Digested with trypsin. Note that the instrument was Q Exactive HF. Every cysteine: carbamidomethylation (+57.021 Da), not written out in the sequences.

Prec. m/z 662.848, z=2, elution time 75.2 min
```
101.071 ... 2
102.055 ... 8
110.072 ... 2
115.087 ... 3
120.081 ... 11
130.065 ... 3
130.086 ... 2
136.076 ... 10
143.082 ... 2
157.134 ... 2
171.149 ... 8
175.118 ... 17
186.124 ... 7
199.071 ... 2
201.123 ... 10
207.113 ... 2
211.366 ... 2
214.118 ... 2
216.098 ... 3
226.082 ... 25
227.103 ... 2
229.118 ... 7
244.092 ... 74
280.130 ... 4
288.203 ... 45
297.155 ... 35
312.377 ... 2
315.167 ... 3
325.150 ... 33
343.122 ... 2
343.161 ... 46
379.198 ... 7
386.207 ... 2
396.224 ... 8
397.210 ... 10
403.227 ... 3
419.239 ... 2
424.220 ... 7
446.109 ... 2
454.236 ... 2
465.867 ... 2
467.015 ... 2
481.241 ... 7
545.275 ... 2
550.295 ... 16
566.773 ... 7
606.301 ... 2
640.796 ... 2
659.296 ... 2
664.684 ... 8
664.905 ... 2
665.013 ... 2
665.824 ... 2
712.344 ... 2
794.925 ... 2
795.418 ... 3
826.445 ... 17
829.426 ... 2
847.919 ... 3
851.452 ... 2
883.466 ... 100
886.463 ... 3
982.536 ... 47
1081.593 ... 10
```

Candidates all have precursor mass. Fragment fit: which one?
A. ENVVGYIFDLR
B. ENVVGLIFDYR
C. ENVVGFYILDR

Answer: A

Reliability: 0.99
Matched peaks:
a1	102.055
immonium F	120.081
immonium Y	136.076
y1	175.118
int. NV-CO	186.124
int. DL-CO	201.123
int. NV	214.118
a2	216.098
b2-H2O	226.082
int. DL	229.118
b2	244.092
y2	288.203
a3	315.167
b3-H2O	325.150
b3	343.161
y3-NH3	386.207
y3	403.227
b4-H2O	424.220
b5-H2O	481.241
y4	550.295
y6	826.445
y7	883.466
y8	982.536
y9	1081.593